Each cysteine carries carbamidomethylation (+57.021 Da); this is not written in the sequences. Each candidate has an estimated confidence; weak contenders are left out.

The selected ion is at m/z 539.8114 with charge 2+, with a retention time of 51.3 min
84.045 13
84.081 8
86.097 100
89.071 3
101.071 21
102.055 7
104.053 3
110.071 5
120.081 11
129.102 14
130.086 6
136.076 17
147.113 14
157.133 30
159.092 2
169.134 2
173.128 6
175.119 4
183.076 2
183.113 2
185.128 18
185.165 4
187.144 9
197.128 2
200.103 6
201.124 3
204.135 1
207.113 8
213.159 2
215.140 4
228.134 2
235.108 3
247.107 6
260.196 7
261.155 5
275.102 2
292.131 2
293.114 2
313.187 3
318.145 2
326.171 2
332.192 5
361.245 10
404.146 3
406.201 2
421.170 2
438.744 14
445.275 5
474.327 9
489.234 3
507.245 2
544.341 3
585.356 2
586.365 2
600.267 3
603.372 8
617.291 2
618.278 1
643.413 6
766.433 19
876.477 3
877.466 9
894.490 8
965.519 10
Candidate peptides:
1. LAQYELTLK (99%)
Modifications: none; Chemical formula: C50H83N11O15; Mass error: +1.1 ppm; Share of listed intensity explained: 77%; Residues whose order the peaks leave open: none
Marked peaks: [(86.10, "immonium L/I"), (157.13, "a2"), (101.07, "immonium Q"), (766.43, "y6"), (185.13, "b2"), (136.08, "immonium Y"), (129.10, "y1-H2O"), (147.11, "y1"), (438.74, "y7-H2O²⁺"), (84.05, "immonium E-H2O"), (965.52, "y8"), (361.25, "y3"), (474.33, "y4"), (187.14, "internal LT-CO"), (877.47, "y7-NH3"), (603.37, "y5"), (894.49, "y7"), (84.08, "immonium K-NH3"), (260.20, "y2"), (102.06, "immonium E"), (200.10, "internal AQ"), (130.09, "y1-NH3"), (215.14, "internal LT"), (313.19, "b3"), (876.48, "y7-H2O"), (197.13, "internal LT-H2O"), (275.10, "internal YE-H2O"), (507.25, "internal YELT"), (585.36, "y5-H2O"), (293.11, "internal YE"), (421.17, "internal QYE"), (292.13, "internal QY")]

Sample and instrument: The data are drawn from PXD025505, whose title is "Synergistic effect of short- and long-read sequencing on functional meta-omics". Sample details: organism: human gut metagenome; material: feces; clinical group: healthy; extract: protein fraction from sequential DNA/RNA/protein extraction, in-gel tryptic digest. Proteins were proteolysed with trypsin. Instrument of acquisition: Q Exactive HF.